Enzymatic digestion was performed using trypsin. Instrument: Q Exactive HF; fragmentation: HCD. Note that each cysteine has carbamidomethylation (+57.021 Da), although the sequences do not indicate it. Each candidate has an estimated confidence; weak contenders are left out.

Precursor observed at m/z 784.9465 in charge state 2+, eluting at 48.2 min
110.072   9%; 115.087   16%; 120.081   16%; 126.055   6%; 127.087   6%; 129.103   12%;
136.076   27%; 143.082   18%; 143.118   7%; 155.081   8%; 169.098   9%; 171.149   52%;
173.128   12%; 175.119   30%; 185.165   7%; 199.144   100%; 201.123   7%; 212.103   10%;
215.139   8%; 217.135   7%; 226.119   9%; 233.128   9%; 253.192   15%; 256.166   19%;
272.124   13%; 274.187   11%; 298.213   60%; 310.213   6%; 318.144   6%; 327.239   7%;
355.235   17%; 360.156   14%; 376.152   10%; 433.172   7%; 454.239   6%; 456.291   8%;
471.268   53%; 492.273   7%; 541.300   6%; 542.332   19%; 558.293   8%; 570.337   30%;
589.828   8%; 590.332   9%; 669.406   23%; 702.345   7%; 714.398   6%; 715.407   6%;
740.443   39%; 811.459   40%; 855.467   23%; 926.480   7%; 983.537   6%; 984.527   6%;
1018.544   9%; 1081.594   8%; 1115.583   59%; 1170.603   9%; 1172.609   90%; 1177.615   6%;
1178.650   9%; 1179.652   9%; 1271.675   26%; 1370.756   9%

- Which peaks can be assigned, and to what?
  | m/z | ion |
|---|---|
| 175.12 | y1 |
| 471.27 | y5 |
| 570.34 | y6 |
| 669.41 | y7 |
| 740.44 | y8 |
| 855.47 | y9 |
| 1115.58 | y11 |
| 558.29 | y11(2+) |
| 1172.61 | y12 |
| 1271.68 | y13 |
| 1370.76 | y14 |
| 199.14 | b2 |
| 298.21 | b3 |
| 454.24 | y5-NH3 |
| 171.15 | a2 |
| 127.09 | int GP-CO |
| 155.08 | int GP |
| 169.10 | int PA |
| 226.12 | int PAG |
| 256.17 | int VVG |
| 318.14 | int GPY |
| 355.24 | int VVVG |
| 376.15 | int PYD |
| 433.17 | int GPYD |
| 136.08 | immonium Y |

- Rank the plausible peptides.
  1) VVVVGPYDAVVPAGAR (0.99)
Looks chimeric with: AAEIVNPHSDNADTESADEPFDPAFALHR [z=4] - b2 143.08, b3 272.12, y7 811.46, y8 926.48, y10 1170.60